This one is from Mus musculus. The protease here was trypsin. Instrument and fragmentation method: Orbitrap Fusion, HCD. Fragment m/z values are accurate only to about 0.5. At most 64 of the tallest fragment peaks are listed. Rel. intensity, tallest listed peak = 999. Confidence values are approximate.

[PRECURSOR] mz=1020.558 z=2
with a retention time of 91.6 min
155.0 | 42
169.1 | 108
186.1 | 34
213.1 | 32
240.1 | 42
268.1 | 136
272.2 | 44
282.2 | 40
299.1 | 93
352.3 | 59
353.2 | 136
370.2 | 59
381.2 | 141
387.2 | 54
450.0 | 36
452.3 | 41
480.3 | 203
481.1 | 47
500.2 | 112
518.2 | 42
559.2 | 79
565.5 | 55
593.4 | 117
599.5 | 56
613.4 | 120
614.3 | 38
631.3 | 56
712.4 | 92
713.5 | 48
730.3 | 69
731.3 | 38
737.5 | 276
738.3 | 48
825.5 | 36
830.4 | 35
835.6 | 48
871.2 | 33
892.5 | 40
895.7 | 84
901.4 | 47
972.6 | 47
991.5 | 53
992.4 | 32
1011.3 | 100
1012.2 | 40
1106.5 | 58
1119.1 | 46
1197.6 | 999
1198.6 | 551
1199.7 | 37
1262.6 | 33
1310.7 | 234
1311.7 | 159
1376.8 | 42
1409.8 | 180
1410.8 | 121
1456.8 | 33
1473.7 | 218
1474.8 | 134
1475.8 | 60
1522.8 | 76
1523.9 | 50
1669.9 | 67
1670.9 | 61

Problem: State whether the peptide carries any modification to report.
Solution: None.

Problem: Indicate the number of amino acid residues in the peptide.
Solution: Its length is 19 residues.

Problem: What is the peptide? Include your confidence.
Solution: SYPGLLVIPQAVQDSSLPR
Estimated probability: 0.99

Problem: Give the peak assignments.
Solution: {"y11": 1197.6, "y11 iso1": 1198.6, "y12": 1310.7, "y13": 1409.8, "y12 iso1": 1311.7, "y13 iso1": 1410.8, "b6-H2O": 613.4, "b5-H2O": 500.2, "prec-H2O 2+": 1011.3, "b7-H2O": 712.4, "y17 2+": 895.7, "y5": 559.2, "y14": 1522.8, "b7": 730.3, "b6": 631.3, "b4-H2O": 387.2, "y14 iso1": 1523.9, "b7-H2O iso1": 713.5, "y9": 972.6, "y8": 901.4, "y2": 272.2, "b5": 518.2, "b7 iso1": 731.3, "b6-H2O iso1": 614.3, "b8-H2O": 825.5}

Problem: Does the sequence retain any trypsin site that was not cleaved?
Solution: No site was missed.